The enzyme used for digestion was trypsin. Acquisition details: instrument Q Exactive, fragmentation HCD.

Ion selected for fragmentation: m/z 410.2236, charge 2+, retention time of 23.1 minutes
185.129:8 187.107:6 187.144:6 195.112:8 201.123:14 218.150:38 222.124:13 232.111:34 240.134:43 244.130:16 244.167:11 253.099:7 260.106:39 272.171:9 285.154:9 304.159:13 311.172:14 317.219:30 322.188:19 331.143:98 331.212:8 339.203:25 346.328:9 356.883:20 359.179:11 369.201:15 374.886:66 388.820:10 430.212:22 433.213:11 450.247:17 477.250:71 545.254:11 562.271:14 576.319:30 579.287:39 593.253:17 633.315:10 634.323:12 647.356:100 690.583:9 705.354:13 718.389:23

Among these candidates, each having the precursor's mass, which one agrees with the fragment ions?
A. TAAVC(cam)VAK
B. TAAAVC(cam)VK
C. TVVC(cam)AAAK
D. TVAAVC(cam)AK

A; TAAVC(cam)VAK. Matched b and y ions stand at 7 for A, 4 for B, 3 for C and 4 for D.

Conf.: 99%
Matched peaks: 201.123 is y2-NH3, 218.150 is y2, 244.130 is b3, 317.219 is y3, 331.143 is int AVC(cam), 430.212 is int AVC(cam)V, 477.250 is y4, 576.319 is y5, 647.356 is y6, 718.389 is y7